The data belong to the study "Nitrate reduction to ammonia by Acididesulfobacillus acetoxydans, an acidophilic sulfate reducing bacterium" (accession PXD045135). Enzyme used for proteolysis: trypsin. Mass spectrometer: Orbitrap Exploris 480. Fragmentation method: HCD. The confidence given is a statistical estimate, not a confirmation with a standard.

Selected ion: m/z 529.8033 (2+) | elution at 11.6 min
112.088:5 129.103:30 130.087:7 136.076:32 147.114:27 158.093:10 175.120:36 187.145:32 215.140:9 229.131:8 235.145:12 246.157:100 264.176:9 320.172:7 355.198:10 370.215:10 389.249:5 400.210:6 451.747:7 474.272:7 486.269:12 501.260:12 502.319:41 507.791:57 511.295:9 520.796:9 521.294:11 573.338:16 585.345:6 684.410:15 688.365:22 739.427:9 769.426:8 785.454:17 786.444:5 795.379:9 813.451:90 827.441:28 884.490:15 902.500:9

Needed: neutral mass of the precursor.
1057.592 Da, i.e. (m/z − 1.00728) × 2.

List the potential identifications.
- TIRDVVEAR 99%

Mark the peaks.
immonium R-NH3 at 112.088, y1-NH3 at 158.093, y1 at 175.120, a2 at 187.145, b2 at 215.140, y2-NH3 at 229.131, y2 at 246.157, y4 at 474.272, b4 at 486.269, p-H2O++ at 520.796, p-NH3++ at 521.294, y5 at 573.338, b5 at 585.345, b6 at 684.410, y6 at 688.365, a7 at 785.454, b7 at 813.451, y7-NH3 at 827.441, b8 at 884.490

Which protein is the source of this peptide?
Uncharacterized protein (DEACI_1577, A0A8S0WN10), residues 103 to 111.

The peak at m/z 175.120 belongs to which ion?
The peak at m/z 175.120 is y1: the last residue (R), charge 1+.

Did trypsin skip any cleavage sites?
1, located after R3.

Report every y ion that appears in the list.
y1, y2, y4, y5 and y6.